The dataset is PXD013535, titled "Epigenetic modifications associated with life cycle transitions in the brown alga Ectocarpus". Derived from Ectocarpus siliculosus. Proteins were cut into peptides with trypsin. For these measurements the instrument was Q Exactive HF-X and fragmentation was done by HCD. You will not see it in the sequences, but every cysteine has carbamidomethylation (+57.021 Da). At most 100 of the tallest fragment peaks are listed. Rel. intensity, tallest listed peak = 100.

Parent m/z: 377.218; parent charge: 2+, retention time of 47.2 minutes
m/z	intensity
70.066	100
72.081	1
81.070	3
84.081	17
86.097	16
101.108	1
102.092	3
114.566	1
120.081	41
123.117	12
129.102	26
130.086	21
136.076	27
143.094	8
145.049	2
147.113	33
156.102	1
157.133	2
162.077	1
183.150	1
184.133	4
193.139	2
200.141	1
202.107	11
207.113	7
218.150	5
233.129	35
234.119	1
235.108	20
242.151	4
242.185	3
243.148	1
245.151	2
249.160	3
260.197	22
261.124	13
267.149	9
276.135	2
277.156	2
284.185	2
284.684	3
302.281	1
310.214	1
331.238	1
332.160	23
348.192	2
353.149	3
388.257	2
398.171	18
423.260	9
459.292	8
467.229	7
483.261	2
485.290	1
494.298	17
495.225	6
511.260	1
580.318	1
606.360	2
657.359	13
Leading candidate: FFAGLAK, probability 0.99
Elemental formula: C38H56N8O8; Monoisotopic mass: 752.4221 Da; Share of listed intensity explained: 33%; Bonds covered: 6 of 6; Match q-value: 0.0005
Labelled peaks: y1 = 147.113; y2 = 218.150; y3 = 331.238; y4 = 388.257; y5 = 459.292; y6 = 606.360; y1-H2O = 129.102; y1-NH3 = 130.086; y2-H2O = 200.141; a2 = 267.149; int(AGL) = 242.151; int(FAG) = 276.135; Imm-K-NH3 = 84.081; Imm-L/I = 86.097; Imm-K = 101.108; Imm-F = 120.081